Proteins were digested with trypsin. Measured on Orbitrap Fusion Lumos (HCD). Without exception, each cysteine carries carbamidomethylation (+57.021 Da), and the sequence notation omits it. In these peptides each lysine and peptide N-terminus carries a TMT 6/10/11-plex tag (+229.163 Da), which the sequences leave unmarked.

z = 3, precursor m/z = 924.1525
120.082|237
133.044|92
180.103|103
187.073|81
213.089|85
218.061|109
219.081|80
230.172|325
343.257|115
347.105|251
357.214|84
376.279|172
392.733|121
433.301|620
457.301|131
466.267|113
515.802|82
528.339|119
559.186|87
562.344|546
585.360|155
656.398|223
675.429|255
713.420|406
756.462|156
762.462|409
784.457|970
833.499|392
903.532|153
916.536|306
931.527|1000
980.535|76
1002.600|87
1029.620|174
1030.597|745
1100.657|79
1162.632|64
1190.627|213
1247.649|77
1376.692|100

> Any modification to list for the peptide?
Yes, list oxidation on M17.

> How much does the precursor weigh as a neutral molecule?
That works out to 2769.436 Da: (m/z − 1.00728) × 3.

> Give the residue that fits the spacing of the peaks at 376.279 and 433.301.
The distance between the peaks is 57.022, which fits the residue mass of glycine (G), 57.021.

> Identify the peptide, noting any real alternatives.
INAGAGAFVCGEETALM[Oxidation]ASIEGK (confidence 99%)

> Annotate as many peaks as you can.
b8	931.53
b7	784.46
b9	1030.60
y2	433.30
y3	562.34
y5	762.46
b6	713.42
y6	833.50
tag ion	230.17
y7-64	916.54
y4	675.43
internal CGE	347.11
immonium F	120.08
b5	656.40
b10	1190.63
y8-64	1029.62
y1	376.28
a7	756.46
b4	585.36
a8	903.53
b2	457.30
b3	528.34
b1	343.26
internal CG	218.06
b12	1376.69
immonium C(cam)	133.04
a9	1002.60
internal GE	187.07
internal M[Oxidation]A	219.08
y9-64	1100.66
b11	1247.65
y7	980.54
a10	1162.63

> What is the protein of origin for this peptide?
NADH dehydrogenase (Quinone) (Dhaf_1397, B8FNS8), residues 275 to 297.

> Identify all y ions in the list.
y1, y2, y3, y4, y5, y6 and y7.

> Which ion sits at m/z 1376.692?
At m/z 1376.692: b12, corresponding to the first 12 residues (INAGAGAFVCGE), charge 1+.